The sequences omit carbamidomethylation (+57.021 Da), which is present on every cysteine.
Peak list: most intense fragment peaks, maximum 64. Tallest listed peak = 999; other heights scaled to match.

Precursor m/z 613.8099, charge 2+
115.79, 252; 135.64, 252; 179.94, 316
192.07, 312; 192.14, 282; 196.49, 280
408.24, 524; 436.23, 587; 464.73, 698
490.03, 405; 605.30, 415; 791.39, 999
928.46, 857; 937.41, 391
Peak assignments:
791.39,y7
928.46,y8
464.73,y8^2+
436.23,b5
408.24,a5
605.30,precursor-NH3^2+
Candidate peptides: {"GGLAHSIEDATR": "60%"}

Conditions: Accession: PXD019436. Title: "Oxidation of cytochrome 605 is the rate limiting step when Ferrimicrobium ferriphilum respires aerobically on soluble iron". In terms of species, the sample is from Ferrimicrobium acidiphilum DSM 19497. Conditions of this sample: strain: DSM 19497; material: cells. The digest was prepared with trypsin. How were the spectra acquired? On Orbitrap Fusion, using HCD.